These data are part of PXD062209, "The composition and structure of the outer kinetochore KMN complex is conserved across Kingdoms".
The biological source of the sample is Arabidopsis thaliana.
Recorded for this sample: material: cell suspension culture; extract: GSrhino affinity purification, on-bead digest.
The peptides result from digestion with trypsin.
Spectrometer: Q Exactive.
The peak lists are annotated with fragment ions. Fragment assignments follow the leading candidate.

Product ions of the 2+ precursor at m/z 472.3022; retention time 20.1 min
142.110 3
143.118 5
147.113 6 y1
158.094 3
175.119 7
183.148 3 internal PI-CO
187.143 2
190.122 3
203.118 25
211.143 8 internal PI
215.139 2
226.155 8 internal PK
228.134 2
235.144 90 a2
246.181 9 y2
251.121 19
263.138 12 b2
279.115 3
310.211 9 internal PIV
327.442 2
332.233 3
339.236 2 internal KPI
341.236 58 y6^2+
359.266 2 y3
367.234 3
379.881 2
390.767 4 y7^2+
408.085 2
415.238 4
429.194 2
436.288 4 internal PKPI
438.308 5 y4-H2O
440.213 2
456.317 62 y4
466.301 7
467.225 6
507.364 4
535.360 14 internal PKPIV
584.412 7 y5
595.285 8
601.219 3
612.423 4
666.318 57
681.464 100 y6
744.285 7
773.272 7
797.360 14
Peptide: YVPKPIVK
Confidence: very high, 99%
Modified residues: none; Monoisotopic mass: 942.5902 Da; Share of listed intensity explained: 66%; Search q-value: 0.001; Observed mass: 942.590 Da